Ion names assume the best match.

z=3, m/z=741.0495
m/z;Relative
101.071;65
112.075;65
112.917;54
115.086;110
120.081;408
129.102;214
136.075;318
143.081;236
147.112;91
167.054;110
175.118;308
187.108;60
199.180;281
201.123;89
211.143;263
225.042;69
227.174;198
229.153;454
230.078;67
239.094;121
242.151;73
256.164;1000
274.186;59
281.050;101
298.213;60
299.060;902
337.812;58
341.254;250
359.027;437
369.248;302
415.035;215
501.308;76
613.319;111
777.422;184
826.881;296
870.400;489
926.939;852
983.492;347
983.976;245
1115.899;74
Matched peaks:
| m/z | ion |
|---|---|
| 175.12 | y_1 +R |
| 274.19 | y_2 +V |
| 501.31 | y_4 +QV |
| 826.88 | y_14^2 |
| 870.40 | y_15^2 +S |
| 926.94 | y_16^2 +I |
| 983.49 | y_17^2 +I |
| 143.08 | b_2 +AA |
| 256.16 | b_3 +L |
| 369.25 | b_4 +I |
| 115.09 | a_2 |
| 341.25 | a_4 |
| 199.18 | LI-CO internal |
| 201.12 | IS internal |
| 227.17 | LI internal |
| 298.21 | ALI internal |
| 101.07 | Q immonium |
| 120.08 | F immonium |
| 136.08 | Y immonium |
Potential peptides:
1. AALIISPSFGSSQYFEQVVR with a sodium ion in place of a proton (+21.982 Da) (unlocalised) | 0.40
2. something else | 0.60
Observed mass: 2220.127 Da

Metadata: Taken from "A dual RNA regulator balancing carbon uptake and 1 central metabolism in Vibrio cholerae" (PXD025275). The analysed material came from Vibrio cholerae O1 biovar El Tor str. N16961. Sample conditions: material: cell lysate immunoprecipitate; genotype: wild type with SPA-tagged vcdP over-expression plasmid; treatment: anti-FLAG pull-down; medium: LB; time: mid-log phase. Digestion enzyme: trypsin. Which instrument and fragmentation? Q Exactive Plus and HCD.